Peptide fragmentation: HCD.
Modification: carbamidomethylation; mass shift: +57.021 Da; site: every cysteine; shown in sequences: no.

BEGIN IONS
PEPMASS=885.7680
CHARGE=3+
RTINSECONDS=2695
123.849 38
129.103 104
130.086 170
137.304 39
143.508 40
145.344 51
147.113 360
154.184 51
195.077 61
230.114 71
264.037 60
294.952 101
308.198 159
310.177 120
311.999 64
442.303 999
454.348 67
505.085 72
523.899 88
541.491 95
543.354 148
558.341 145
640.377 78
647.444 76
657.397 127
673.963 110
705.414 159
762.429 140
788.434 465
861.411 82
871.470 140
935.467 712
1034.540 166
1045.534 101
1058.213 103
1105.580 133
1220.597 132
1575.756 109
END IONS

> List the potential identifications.
PPIIHFGPGESSSEDAVM[Oxidation]MNTPVVK, 90%; or PPIIHFGPGESSSEDAVMM[Oxidation]NTPVVK, 10%

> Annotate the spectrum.
y1 147.113
y4 442.303
y5 543.354
y6 657.397
y7 788.434
y8 935.467
y9 1034.540
y10 1105.580
y11 1220.597
b3 308.198
b5 558.341
b6 705.414
b7 762.429
b10 1045.534
y1-H2O 129.103
y1-NH3 130.086
y6-NH3 640.377
y8-CH4SO 871.470

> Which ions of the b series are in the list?
b3, b5, b6, b7 and b10.

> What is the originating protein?
Baculoviral IAP repeat-containing protein 2 (BIRC2, Q13490), residues 373 to 397.

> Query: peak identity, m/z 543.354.
Ion: y5. m/z: 543.354. Corresponds to the last 5 residues (TPVVK), charge 1+.

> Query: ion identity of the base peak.
It is y4 at m/z 442.303: the last 4 residues (PVVK), charge 1+.